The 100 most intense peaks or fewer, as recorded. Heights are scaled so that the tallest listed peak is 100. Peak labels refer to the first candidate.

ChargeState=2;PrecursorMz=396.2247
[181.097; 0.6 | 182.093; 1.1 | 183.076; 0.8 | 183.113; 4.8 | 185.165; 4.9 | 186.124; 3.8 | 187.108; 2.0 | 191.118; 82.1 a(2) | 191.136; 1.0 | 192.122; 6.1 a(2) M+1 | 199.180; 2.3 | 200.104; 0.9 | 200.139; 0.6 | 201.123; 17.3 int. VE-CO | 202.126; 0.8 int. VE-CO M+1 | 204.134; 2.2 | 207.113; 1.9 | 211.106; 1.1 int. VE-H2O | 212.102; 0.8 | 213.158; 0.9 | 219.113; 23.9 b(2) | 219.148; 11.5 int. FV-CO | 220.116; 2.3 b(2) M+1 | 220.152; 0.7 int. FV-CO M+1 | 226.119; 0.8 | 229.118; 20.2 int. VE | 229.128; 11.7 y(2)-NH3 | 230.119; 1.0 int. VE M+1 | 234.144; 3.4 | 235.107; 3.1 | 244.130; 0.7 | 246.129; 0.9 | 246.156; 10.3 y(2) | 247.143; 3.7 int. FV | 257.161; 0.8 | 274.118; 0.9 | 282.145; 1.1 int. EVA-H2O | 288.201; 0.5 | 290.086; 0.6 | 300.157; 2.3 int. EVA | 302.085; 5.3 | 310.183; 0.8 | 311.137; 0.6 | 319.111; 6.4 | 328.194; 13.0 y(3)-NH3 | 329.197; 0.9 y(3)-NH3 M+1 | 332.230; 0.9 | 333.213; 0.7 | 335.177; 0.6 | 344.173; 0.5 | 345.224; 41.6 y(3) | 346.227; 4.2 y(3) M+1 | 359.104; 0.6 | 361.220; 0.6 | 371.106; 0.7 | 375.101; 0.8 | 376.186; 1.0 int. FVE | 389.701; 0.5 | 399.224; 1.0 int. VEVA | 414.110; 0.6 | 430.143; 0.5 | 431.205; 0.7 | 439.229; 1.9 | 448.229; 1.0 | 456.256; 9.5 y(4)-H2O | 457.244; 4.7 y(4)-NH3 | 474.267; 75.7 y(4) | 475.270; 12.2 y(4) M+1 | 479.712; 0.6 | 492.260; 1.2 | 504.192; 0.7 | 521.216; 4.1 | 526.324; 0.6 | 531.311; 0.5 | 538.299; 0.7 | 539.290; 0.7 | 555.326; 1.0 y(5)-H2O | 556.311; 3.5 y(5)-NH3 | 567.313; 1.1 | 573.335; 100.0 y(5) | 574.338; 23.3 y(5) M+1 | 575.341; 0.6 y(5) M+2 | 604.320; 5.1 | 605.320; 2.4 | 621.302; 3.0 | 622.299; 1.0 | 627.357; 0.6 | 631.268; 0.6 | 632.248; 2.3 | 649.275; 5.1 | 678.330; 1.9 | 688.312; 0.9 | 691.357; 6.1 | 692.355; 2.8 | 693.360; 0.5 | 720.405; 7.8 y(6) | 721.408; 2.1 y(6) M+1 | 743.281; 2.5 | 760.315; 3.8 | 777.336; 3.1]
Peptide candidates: {"AFVEVAR": "99%"}
Elemental formula: C36H58N10O10; Mass error: +1.4 ppm; Bond coverage: 5 of 6; Taxon: Leishmania mexicana; Neutral mass: 790.435 Da

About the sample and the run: Sampled organism(s): Leishmania mexicana MHOM/GT/2001/U1103. Recorded for this sample: strain: MHOM/GT/2001/U1103 Cas9 T7; material: flagellar skeletons (axonemes) of promastigotes; genotype: parental (Cas9 T7); extract: detergent- and salt-insoluble flagellar skeleton fraction. Enzymatic digestion was performed using trypsin. Acquisition details: instrument Q Exactive, fragmentation HCD.